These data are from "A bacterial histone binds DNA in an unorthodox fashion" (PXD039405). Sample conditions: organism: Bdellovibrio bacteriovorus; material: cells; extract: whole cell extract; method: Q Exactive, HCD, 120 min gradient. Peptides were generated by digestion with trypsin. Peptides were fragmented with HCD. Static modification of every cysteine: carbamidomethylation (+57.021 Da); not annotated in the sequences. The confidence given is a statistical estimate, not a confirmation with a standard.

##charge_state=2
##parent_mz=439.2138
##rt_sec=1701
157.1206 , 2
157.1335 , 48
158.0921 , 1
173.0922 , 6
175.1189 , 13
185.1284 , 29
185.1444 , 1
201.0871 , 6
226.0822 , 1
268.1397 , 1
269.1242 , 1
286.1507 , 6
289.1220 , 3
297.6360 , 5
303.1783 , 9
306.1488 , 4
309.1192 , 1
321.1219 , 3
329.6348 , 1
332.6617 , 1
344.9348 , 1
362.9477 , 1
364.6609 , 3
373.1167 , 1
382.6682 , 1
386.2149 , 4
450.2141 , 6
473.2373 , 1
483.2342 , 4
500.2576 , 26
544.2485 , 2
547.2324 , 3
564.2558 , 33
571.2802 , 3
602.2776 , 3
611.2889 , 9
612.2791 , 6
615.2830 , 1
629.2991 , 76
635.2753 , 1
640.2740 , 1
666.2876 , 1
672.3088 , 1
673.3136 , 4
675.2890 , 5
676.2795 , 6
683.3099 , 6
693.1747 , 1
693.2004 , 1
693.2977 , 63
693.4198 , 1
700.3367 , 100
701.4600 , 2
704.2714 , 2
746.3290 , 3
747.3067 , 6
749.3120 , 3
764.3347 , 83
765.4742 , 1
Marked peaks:
y6-CH4SO	700.34
y6	764.33
y5-CH4SO	629.30
y5	693.30
a2	157.13
y4	564.26
b2	185.13
y4-CH4SO	500.26
y1	175.12
y2	303.18
y3	450.21
y2-NH3	286.15
internal-AE-CO	173.09
y6-NH3	747.31
internal-AE	201.09
y5-H2O	675.29
y3-CH4SO	386.21
y6-H2O	746.33
y4-NH3	547.23
y1-NH3	158.09
y6 2+	382.67
Possible sequences:
- IAENM[+15.9949]QR	confident, 99%
PTMs: oxidation on M5
Elemental formula: C34H60N12O13S
Cleavages seen: 6 of 6
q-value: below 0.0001